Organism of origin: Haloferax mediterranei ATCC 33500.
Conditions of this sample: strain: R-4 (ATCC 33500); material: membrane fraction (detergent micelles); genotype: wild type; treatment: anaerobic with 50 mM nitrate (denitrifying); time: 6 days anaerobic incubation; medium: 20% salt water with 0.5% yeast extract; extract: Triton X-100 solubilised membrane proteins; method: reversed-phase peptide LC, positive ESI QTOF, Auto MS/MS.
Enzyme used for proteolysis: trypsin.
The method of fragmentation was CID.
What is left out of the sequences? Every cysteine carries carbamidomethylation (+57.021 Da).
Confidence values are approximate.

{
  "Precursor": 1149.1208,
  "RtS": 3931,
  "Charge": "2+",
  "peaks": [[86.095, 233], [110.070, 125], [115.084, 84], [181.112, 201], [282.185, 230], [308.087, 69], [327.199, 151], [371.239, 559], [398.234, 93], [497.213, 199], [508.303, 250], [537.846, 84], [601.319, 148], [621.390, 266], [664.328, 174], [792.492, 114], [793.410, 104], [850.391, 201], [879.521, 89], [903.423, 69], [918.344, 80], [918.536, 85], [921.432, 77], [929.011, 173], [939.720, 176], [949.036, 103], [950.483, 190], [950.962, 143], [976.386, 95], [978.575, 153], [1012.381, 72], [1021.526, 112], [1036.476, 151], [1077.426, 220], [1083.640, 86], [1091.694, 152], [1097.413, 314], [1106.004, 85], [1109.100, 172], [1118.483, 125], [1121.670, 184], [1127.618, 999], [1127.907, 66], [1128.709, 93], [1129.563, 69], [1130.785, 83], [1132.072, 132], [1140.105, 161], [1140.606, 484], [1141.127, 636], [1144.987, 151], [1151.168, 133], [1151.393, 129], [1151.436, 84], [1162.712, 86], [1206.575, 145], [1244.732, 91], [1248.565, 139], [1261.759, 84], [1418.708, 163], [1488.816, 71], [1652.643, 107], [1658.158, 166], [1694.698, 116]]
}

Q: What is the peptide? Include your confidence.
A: AAIAAHEEGADVAIVSK[Carbamyl]LHPVR, very likely, 85% or none of these, long shot, 15%

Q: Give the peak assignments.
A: 371.24 [y(3)]; 1140.61 [p-NH3 2+]; 621.39 [y(5)]; 508.30 [y(4)]; 86.10 [imm L/I]; 850.39 [b(9)]; 950.48 [y(17) 2+]; 664.33 [b(7)]; 1418.71 [b(15)]; 1140.11 [p-H2O 2+]; 978.58 [y(8)]; 327.20 [b(4)]; 1036.48 [b(11)]; 1206.58 [b(13)]; 110.07 [imm H]; 792.49 [y(6)]; 1021.53 [y(19) 2+]; 398.23 [b(5)]; 1244.73 [y(11)-NH3]; 879.52 [y(7)]; 1162.71 [y(10)]; 1261.76 [y(11)]; 115.08 [a(2)]; 921.43 [b(10)]; 903.42 [b(10)-H2O]

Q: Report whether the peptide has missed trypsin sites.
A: Missed cleavages: none.

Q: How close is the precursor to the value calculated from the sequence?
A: The m/z calculates to 1149.1217, so the error is -0.8 ppm.

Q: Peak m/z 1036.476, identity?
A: That's b(11) at m/z 1036.476, in other words the first 11 residues (AAIAAHEEGAD), charge 1+.